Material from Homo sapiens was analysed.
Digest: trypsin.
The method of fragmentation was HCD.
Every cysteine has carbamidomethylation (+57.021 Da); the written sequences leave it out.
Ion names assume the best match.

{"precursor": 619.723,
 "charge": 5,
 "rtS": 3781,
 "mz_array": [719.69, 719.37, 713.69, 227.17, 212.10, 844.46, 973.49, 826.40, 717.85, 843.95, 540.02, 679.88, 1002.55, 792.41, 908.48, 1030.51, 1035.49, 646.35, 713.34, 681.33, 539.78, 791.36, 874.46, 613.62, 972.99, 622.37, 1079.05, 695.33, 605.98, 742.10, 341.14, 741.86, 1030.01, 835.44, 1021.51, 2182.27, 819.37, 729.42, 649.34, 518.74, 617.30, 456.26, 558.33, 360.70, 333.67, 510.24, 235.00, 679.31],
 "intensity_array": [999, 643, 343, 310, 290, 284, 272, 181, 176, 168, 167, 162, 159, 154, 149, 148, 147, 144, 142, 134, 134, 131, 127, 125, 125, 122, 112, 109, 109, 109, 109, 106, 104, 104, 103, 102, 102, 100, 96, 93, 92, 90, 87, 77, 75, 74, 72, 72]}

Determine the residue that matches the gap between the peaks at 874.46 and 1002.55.
The difference is 128.09, which corresponds to lysine (K), residue mass 128.09.

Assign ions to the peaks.
y5 646.35
y7 +LD 874.46
y8 +K 1002.55
y9^2 +I 558.33
y10^2 +K 622.37
y11^2 +D 679.88
y12^2 +V 729.42
y14^2 +ND 843.95
y15^2 +E 908.48
y15^3 605.98
y16^2 +E 972.99
y17^2 +N 1030.01
y18^3 +P 719.37
b2 +IL 227.17
b14^2 819.37
y14-NH3^2 835.44
y17-NH3^2 1021.51
internal PNE 341.14
y14^2 M+1 844.46
y16^2 M+1 973.49
y17^2 M+1 1030.51

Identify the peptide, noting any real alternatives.
ILVNHQSFPNEENDVDKIKLDQETLR - 0.99